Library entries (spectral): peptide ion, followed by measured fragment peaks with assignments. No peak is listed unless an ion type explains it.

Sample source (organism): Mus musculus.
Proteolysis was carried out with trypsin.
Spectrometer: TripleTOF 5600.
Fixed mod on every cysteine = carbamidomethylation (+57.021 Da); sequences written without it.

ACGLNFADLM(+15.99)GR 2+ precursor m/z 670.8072
204.083	17	a2
232.074	44	b2
285.156	15	GLN internal
289.098	85	b3
331.151	21	y6-NH3²⁺
374.187	35	a4
402.183	36	b4
428.258	42	y4-CH4SO
492.263	26	y4
499.193	28	b5-NH3
614.329	23	y6-CH4SO
663.299	32	b6
678.318	88	y6
734.344	14	b7
825.386	100	y7
875.430	47	y8-CH4SO
922.405	21	y8-NH3
939.432	81	y8
1045.534	63	y10-CH4SO
1052.513	17	y9
1091.524	17	y10-H2O
1109.539	23	y10
Estimated confidence: 99%

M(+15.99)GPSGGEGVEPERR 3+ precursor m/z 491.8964
175.116	74	y1
205.059	39	b2
331.221	58	y2
382.172	26	b5-CH4SO
421.729	40	y7²⁺
486.217	29	parent-NH3³⁺
540.294	100	y4-NH3
543.263	29	y10²⁺
557.311	58	y4
586.781	89	y11²⁺
635.312	49	y12²⁺
663.818	58	y13²⁺
686.350	60	y5
768.397	19	y6-NH3
825.414	35	y7-NH3
1028.532	10	y9
1068.520	14	y10-NH3
1155.557	16	y11-NH3
1269.616	47	y12
Estimated confidence: 99%